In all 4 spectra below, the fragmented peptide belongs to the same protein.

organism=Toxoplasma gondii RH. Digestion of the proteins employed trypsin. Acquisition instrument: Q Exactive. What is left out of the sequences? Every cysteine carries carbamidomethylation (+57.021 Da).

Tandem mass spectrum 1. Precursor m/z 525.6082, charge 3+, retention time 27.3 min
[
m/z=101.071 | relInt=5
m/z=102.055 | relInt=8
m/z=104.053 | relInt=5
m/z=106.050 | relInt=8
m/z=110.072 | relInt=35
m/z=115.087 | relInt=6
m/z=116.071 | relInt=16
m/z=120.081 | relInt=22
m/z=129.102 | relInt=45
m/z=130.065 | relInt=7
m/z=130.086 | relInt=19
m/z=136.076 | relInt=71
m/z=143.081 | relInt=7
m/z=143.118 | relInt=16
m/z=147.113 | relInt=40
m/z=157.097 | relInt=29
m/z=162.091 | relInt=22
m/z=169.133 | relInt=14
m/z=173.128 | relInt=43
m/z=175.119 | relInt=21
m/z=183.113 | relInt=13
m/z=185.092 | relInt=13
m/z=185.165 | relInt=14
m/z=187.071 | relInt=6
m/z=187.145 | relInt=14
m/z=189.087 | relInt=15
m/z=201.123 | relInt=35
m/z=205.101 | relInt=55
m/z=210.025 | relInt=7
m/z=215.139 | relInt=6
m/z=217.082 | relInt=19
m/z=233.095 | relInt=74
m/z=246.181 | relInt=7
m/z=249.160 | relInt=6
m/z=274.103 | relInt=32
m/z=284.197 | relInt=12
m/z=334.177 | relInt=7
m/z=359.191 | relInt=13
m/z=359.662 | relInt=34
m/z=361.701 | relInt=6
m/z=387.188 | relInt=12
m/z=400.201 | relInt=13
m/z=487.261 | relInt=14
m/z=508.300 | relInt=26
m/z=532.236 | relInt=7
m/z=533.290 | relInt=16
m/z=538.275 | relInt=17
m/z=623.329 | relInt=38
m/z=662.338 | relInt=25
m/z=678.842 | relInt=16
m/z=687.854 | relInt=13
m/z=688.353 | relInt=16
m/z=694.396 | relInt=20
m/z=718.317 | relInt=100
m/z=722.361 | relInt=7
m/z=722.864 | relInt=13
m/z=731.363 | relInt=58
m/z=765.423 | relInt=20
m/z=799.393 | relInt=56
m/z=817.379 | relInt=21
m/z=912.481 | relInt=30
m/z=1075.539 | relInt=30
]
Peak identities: 136.076 [imm Y], 731.363 [y13++], 799.393 [y7], 129.102 [y1-H2O], 173.128 [a2], 147.113 [y1], 623.329 [y11++], 110.072 [imm H], 201.123 [b2], 274.103 [internal-SEG], 1075.539 [y9], 912.481 [y8], 662.338 [y6], 217.082 [internal-SE], 130.086 [y1-NH3], 538.275 [y9++], 678.842 [y12-H2O++], 688.353 [y12++ iso1], 533.290 [y5], 189.087 [internal-SE-CO], 687.854 [y12++], 359.191 [a4], 400.201 [y7++], 183.113 [b2-H2O], 722.864 [y13-H2O++ iso1], 387.188 [b4], 102.055 [imm E], 722.361 [y13-H2O++], 334.177 [internal-GLY], 246.181 [y2], 187.071 [internal-EG]
Assignment: ISEGLYLHEGETVK (prob. 99%)

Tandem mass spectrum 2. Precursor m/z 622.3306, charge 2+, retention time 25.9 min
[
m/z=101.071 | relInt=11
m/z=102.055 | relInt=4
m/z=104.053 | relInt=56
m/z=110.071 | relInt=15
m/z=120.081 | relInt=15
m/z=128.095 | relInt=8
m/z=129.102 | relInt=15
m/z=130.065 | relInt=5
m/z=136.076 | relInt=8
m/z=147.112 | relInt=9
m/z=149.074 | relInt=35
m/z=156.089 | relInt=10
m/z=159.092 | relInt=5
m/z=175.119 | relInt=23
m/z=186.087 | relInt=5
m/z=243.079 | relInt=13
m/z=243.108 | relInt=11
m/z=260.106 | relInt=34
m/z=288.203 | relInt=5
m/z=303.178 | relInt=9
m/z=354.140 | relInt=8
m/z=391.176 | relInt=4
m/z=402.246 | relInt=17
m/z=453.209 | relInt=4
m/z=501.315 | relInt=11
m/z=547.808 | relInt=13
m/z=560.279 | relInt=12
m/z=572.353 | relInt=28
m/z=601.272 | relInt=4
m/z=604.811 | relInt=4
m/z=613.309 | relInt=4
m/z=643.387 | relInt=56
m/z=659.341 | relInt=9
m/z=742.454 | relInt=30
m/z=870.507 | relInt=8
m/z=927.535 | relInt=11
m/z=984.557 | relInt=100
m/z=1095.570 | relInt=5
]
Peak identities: 984.557 [y10], 643.387 [y6], 104.053 [imm M], 260.106 [b2], 742.454 [y7], 572.353 [y5], 175.119 [y1], 402.246 [y3], 243.079 [b2-NH3], 927.535 [y9], 243.108 [internal-QGG], 501.315 [y4], 101.071 [imm Q], 303.178 [y2], 870.507 [y8], 186.087 [internal-QG], 601.272 [b6]
Assignment: MQGGQVAAVVQR (prob. 99%)

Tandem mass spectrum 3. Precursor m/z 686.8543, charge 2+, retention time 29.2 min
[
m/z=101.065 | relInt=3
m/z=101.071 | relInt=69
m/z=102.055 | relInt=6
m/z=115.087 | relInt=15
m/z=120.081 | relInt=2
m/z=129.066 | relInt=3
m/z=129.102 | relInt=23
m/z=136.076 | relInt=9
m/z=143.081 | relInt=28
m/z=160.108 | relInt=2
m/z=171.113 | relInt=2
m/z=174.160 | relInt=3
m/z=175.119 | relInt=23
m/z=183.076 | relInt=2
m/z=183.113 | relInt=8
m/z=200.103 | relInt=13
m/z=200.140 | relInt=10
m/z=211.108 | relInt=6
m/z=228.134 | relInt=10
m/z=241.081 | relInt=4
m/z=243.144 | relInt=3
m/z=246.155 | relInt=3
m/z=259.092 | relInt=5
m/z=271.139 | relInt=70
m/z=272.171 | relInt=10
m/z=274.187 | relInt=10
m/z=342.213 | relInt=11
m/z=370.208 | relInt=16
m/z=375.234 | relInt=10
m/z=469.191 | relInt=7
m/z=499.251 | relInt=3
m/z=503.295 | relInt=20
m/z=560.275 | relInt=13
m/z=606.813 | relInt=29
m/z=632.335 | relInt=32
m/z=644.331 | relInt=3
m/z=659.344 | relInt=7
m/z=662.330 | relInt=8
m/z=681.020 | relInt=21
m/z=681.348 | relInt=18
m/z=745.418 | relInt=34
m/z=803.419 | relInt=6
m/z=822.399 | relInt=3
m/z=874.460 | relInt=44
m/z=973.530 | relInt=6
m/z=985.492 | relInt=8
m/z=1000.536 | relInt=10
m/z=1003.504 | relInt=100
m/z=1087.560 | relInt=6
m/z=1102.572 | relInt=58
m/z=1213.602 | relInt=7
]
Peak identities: 1003.504 [y8], 271.139 [b3], 101.071 [imm Q], 1102.572 [y9], 874.460 [y7], 745.418 [y6], 632.335 [y5], 606.813 [y10-H2O++], 143.081 [b2], 175.119 [y1], 503.295 [y4], 370.208 [b4], 115.087 [a2], 200.103 [internal-AQ], 342.213 [a4], 228.134 [internal-QV], 200.140 [internal-QV-CO], 274.187 [y2], 375.234 [y3], 985.492 [y8-H2O], 1213.602 [y10-NH3], 102.055 [imm E], 259.092 [internal-EE], 241.081 [internal-EE-H2O], 243.144 [a3], 499.251 [b5]
Assignment: AAQVEELEQTVR (prob. 99%)

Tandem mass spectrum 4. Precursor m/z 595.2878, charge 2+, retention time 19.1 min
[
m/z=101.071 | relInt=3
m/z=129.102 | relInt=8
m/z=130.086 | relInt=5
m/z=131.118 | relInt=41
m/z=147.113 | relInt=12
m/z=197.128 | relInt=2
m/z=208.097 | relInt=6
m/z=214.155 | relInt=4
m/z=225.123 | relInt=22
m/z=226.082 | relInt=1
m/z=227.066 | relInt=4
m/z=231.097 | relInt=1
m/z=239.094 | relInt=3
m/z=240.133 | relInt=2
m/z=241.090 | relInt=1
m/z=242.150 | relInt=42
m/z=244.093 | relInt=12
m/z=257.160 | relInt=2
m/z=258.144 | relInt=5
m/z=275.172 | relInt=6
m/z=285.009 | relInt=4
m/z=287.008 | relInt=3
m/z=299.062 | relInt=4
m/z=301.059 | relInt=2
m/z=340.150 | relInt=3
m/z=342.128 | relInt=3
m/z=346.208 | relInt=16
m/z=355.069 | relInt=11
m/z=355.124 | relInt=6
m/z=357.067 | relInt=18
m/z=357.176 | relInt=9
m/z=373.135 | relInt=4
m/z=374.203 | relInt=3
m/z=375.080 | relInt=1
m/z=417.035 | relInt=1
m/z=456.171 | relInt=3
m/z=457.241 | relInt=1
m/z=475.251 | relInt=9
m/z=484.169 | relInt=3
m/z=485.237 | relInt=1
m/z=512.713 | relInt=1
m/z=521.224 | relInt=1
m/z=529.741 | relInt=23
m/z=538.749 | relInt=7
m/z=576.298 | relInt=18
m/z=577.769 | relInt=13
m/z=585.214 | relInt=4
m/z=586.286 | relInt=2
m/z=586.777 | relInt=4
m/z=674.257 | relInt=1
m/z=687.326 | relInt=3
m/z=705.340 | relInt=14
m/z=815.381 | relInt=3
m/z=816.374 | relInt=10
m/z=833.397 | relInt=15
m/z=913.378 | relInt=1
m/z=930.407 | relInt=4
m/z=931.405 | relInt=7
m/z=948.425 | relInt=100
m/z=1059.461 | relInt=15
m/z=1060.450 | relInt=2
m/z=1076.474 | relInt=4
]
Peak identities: 948.425 [y8], 242.150 [b2], 529.741 [y9-H2O++], 225.123 [b2-NH3], 576.298 [y5], 346.208 [y3], 1059.461 [y9-NH3], 833.397 [y7], 705.340 [y6], 244.093 [internal-QD], 147.113 [y1], 816.374 [y7-NH3], 357.176 [b3], 475.251 [y4], 129.102 [y1-H2O], 538.749 [y9++], 931.405 [y8-NH3], 355.124 [internal-DQE-H2O], 275.172 [y2], 130.086 [y1-NH3], 258.144 [y2-NH3], 1076.474 [y9], 373.135 [internal-DQE], 930.407 [y8-H2O], 586.777 [precursor-NH3++], 214.155 [a2], 101.071 [imm Q], 340.150 [b3-NH3], 687.326 [y6-H2O], 815.381 [y7-H2O], 586.286 [precursor-H2O++], 257.160 [y2-H2O], 231.097 [internal-ET], 457.241 [y4-H2O], 485.237 [b4]
Assignment: LQDQETEAQK (prob. 99%)

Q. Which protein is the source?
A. Proteophosphoglycan PPG1 (BN1205_054455, V4YNX0).